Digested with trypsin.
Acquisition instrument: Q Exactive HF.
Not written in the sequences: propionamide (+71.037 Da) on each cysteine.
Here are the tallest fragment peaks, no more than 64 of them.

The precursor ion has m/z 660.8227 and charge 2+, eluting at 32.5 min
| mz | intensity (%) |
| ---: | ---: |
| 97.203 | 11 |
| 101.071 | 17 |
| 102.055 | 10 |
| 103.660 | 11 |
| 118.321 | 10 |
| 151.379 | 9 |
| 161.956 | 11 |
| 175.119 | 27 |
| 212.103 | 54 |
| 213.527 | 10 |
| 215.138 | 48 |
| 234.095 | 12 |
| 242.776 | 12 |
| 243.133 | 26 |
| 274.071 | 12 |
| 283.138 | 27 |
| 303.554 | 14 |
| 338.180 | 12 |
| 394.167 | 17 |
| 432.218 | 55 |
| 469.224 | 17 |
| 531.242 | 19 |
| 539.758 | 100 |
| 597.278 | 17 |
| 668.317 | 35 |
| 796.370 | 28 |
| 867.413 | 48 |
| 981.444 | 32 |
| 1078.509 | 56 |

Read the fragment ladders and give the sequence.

At charge 2+, a precursor m/z of 660.8227 gives a neutral mass of 1319.631 Da.

From a start of water plus a proton (19.018), the y ions read from the C-terminal end:
y1 175.119: +156.101 = R
y2 338.180: +163.061 = Y
y3 469.224: +131.044 = M
y4 597.278: +128.054 = Q
y5 668.317: +71.039 = A
y6 796.370: +128.053 = Q
y7 867.413: +71.043 = A
y8 981.444: +114.031 = N
y9 1078.509: +97.065 = P
From: last y ion; to: whole peptide (MH+); difference: 242.13 = a gap that could be E + L/I, or K + N

The steps fix [242.13 Da]PNAQAQMYR, where a mass stands for residues that they leave open.

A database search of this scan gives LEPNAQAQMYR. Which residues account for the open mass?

The gap of 242.13 is LE, calculated 242.127.
Whole peptide: calculated 1319.629 Da, measured 1319.631.

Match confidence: almost certain, 99%
Identified fragments: Q immonium 101.071; E immonium 102.055; y1+ 175.119; internal-PN 212.103; a2+ 215.138; b2+ 243.133; internal-PNA 283.138; y2+ 338.180; y3+ 469.224; y9-NH3++ 531.242; y9++ 539.758; y4+ 597.278; y5+ 668.317; y6+ 796.370; y7+ 867.413; y8+ 981.444; y9+ 1078.509